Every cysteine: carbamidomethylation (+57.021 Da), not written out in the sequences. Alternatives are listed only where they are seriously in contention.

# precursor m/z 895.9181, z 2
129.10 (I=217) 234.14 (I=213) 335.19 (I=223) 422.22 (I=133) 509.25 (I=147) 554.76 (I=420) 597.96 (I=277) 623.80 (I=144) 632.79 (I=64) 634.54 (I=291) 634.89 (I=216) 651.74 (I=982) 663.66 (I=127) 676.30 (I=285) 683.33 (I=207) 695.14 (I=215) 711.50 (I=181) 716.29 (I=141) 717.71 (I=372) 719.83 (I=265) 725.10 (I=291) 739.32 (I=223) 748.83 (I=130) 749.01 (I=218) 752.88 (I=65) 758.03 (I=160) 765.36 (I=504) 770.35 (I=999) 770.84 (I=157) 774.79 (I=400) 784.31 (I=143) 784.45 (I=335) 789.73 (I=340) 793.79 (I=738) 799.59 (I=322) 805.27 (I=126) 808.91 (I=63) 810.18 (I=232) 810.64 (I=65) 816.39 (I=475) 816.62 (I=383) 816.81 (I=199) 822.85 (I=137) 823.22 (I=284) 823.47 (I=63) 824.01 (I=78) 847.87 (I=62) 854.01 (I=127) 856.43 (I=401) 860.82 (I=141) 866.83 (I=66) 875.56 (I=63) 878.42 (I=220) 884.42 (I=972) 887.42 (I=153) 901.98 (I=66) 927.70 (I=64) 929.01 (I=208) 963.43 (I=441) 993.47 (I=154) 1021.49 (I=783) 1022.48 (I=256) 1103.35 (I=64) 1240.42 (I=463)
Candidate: TRVNYSYHSSSSSTSK (high)
Modifications: none
Elemental formula: C74H115N23O29
Calculated mass: 1789.8231 Da
Intensity explained: 34%
Cleavages seen: 8 of 15
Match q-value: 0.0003
Neutral mass: 1789.822 Da
Order not shown by the fragments: T1-Y7
Fragment ions:
- 129.10: y1-H2O
- 234.14: y2
- 335.19: y3
- 422.22: y4
- 509.25: y5
- 554.76: b9²⁺
- 632.79: b11-H2O²⁺
- 676.30: b12-H2O²⁺
- 683.33: y7
- 719.83: b13-H2O²⁺
- 770.35: y8
- 770.84: b14-NH3²⁺
- 822.85: b15²⁺
- 856.43: a7
- 884.42: b7
- 887.42: parent-NH3²⁺
- 1021.49: b8

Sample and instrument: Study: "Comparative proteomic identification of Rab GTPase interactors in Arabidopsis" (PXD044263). Origin (species): Arabidopsis thaliana. Experimental condition: strain: Col-0; material: roots; treatment: naphthyl acetic acid; dose: 5 µM; time: 3 days after treatment (17 days growth); medium: 0.3x Murashige and Skoog, 1% sucrose, liquid; extract: anti-GFP co-immunoprecipitation of crosslinked microsomes. Protein cleavage by trypsin. Instrument | Q Exactive.